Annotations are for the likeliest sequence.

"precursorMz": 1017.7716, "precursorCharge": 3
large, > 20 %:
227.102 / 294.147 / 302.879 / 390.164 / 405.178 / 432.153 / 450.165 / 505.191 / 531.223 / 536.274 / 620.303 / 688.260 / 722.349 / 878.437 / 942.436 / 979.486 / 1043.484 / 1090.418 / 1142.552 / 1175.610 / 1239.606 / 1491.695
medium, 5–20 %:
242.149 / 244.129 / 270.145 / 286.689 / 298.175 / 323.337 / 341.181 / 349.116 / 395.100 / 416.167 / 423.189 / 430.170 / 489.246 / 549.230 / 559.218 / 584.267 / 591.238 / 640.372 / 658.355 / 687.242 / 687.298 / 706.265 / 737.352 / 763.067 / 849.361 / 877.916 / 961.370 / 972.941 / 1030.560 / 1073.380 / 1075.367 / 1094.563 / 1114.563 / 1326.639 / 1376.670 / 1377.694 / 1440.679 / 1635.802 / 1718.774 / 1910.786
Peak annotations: 294.147 y(2)+ +M[Oxidation]K | 423.189 y(3)+ +E | 536.274 y(4)+ +L | 722.349 y(5)+ +W | 942.436 y(7)+ +GY | 1043.484 y(8)+ +T | 1142.552 y(9)+ +V | 1239.606 y(10)+ +P | 620.303 y(10)++ | 1326.639 y(11)+ +S | 1440.679 y(13)+ +GG | 1718.774 y(15)+ +YD | 972.941 y(17)++ +PE | 349.116 b(3)+ +NSM[Oxidation] | 450.165 b(4)+ +T | 549.230 b(5)+ +V | 849.361 b(7)+ +NW | 405.178 y(3)-H2O+ | 658.355 y(5)-CH4SO+ | 878.437 y(7)-CH4SO+ | 979.486 y(8)-CH4SO+ | 1175.610 y(10)-CH4SO+ | 432.153 b(4)-H2O+ | 531.223 b(5)-H2O+ | 961.370 b(8)-NH3+ | 1090.418 b(9)-NH3+ | 227.102 int. EP | 298.175 int. PVT | 341.181 int. GSPV | 390.164 int. PEY | 430.170 int. NWE | 505.191 int. PEYD
Putative peptide: NSM[Oxidation]TVNWEEPEYDGGSPVTGYWLEM[Oxidation]K 99%
Modified residues: oxidation on M3 and oxidation on M25 | Chemical formula: C134H191N31O47S2 | Monoisotopic mass: 3050.2950 Da | Mass error: -0.7 ppm | Bonds covered: 16 of 25 | Protein: Titin (Ttn, A2ASS6) | Species: Mus musculus | Measured neutral mass: 3050.293 Da | Residues whose order the peaks leave open: N1-M3, N6-W7, P10-E11, Y12-D13, G20-Y21, M25-K26

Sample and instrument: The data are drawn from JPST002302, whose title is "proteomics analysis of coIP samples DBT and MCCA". Taxon: Mus musculus. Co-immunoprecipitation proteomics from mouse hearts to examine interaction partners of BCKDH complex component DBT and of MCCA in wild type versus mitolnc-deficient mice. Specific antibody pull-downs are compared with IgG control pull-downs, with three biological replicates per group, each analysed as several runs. Sample conditions: genotype: wild type; treatment: anti-MCCA antibody pull-down. Digest: trypsin. Mass spectrometer Q Exactive, fragmentation HCD.